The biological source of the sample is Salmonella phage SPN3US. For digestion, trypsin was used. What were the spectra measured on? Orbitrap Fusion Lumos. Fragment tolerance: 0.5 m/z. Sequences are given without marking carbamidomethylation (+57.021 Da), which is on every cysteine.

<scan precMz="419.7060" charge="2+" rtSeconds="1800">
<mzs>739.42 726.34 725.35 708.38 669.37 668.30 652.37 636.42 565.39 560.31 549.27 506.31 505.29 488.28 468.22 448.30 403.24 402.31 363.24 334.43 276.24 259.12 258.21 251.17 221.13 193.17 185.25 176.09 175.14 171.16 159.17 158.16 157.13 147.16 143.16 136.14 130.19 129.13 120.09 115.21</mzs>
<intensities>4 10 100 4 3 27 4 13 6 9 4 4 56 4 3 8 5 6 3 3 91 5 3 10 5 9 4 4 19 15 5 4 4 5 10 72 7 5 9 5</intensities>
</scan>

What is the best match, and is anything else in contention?
IGYGGDTR (99%)

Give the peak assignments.
725.35 -> y7, 276.24 -> y2, 136.14 -> Y immonium, 505.29 -> y5, 668.30 -> y6, 175.14 -> y1, 171.16 -> b2, 636.42 -> a7, 726.34 -> y7 iso1, 143.16 -> a2, 448.30 -> y4 or b5, 259.12 -> y2-NH3, 157.13 -> y1-H2O, 488.28 -> y5-NH3, 506.31 -> y5 iso1, 708.38 -> y7-NH3, 258.21 -> y2-H2O, 669.37 -> y6 iso1